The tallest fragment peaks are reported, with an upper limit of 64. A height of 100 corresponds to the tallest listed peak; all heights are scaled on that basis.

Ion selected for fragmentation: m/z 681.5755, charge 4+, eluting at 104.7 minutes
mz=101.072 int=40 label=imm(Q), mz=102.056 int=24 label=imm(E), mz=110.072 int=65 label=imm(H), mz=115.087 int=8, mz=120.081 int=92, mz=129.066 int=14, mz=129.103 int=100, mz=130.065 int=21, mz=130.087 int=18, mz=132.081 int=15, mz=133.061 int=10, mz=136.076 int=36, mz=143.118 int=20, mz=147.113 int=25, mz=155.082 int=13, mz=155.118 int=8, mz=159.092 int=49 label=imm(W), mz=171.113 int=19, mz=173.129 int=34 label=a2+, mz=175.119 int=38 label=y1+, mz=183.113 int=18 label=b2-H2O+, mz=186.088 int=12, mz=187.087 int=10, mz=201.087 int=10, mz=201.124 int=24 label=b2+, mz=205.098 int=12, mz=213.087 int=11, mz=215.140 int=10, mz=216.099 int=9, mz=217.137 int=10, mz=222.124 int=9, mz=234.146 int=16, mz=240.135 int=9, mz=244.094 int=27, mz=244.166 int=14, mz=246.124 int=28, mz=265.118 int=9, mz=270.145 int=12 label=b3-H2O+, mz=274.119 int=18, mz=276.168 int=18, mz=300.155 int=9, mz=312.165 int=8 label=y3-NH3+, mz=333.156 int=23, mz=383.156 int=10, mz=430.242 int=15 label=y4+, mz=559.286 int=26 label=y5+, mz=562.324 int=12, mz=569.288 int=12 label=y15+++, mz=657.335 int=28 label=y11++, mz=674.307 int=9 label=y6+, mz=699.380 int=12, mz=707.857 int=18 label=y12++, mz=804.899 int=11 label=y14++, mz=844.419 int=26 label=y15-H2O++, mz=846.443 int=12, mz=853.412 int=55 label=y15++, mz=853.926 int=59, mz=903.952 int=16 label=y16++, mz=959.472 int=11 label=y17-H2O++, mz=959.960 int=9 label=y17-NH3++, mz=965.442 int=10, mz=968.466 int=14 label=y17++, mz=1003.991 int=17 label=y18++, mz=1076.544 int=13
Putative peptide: LSSWDQAETPGHTPSLRWDETPGR, probability 0.99
Calculated monoisotopic mass: 2722.2736 Da
Precursor error: -0.2 ppm
Share of listed intensity explained: 42%
Backbone bonds with an ion: 12 of 23
Taxon: Homo sapiens
Order not fixed by the main ion series: L1-S2, S3-Q6, G11-H12, P14-W18, T21-G23

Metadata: The analysed material came from Homo sapiens. The sample: material: peripheral blood mononuclear cells; treatment: inflammatory stimulation plus dexamethasone; extract: nuclear proteins; method: Q Exactive LC-MS/MS. Peptides were produced with trypsin as the protease. Dissociation method: HCD.